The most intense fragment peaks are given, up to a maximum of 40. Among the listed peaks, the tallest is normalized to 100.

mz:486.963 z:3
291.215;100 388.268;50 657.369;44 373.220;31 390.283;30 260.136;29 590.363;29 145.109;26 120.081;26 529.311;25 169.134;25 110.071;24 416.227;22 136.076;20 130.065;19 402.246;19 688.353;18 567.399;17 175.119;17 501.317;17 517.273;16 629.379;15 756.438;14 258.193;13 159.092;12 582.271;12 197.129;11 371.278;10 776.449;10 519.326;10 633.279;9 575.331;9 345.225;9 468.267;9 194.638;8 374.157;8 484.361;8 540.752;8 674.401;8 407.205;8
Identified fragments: cleaved tag = 145.109, b1 = 260.136, y1 = 291.215, y2 = 390.283, b3 = 416.227, y3-H2O = 501.317, y3 = 519.326, b4 = 529.311, y4 = 590.363, b5 = 657.369, b6 = 756.438
Matches:
  (+144.10)-DVGLQVIAEVK(+144.10): 0.99
Molecular formula: C60[13C]6H115N15[15N]2O19
Monoisotopic mass: 1457.8697 Da
Backbone bonds with an ion: 9 of 10
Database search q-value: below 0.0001
Protein: Dynein axonemal intermediate chain 3 (Dnai3, B2RY71)
Protein positions: 232-242
Observed mass: 1457.867 Da
Order taken from the database: V2-G3

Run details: The sample derives from Mus musculus. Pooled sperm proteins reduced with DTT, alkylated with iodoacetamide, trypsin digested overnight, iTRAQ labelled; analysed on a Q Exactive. The sample: material: sperm; itraq mix: Cmtm4 knockout and wild type. Enzyme: trypsin. Acquired on Q Exactive.